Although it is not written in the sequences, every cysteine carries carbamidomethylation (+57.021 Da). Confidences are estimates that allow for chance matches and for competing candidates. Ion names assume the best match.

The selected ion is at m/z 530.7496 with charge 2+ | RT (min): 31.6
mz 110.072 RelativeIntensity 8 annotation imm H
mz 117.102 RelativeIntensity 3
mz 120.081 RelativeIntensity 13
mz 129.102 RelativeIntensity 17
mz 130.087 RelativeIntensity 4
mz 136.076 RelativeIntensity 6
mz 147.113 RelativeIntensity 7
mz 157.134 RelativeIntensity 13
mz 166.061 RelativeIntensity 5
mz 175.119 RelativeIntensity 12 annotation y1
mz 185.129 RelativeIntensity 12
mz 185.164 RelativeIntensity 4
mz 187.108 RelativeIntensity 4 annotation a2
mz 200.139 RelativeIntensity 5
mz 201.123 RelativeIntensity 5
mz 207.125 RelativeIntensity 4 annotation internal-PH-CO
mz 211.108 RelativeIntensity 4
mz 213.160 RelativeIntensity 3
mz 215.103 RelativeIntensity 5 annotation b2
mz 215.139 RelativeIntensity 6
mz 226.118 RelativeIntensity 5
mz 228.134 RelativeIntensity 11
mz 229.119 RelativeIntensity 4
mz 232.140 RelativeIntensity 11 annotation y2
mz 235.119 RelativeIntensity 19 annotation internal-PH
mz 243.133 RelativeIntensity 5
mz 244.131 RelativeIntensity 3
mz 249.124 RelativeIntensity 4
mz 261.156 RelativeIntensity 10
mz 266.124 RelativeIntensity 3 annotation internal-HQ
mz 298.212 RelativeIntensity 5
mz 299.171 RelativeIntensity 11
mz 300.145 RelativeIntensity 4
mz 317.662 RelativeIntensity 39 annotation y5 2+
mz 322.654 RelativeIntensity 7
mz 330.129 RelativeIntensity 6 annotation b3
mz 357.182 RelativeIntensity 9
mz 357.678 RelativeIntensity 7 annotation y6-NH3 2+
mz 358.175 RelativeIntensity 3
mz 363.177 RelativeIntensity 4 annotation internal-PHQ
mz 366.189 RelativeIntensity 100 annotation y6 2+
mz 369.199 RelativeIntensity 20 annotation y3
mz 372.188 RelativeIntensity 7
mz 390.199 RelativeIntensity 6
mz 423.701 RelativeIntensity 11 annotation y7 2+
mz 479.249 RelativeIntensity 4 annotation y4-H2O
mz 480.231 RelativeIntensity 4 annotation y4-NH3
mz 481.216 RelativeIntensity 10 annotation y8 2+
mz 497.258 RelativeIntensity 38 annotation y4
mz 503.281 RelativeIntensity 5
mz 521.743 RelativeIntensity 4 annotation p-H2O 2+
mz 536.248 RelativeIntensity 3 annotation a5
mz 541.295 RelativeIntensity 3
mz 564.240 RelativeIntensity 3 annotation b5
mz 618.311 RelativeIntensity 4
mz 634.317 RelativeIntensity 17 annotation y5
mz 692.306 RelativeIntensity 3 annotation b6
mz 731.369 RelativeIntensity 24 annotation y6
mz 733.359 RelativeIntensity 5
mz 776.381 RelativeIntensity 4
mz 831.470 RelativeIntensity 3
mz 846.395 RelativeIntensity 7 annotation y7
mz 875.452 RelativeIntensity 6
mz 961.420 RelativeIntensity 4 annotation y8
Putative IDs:
  VDDPHQHGR - firm, 99%
Modified residues: none
Theoretical neutral mass: 1059.4846 Da
Error: +0.0 ppm
Matched intensity: 62%
Bond coverage: 8 of 8
Taxon: Homo sapiens
Neutral mass: 1059.485 Da
Order not shown by the fragments: none

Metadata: The biological source of the sample is Homo sapiens. Ion dissociation was performed by HCD.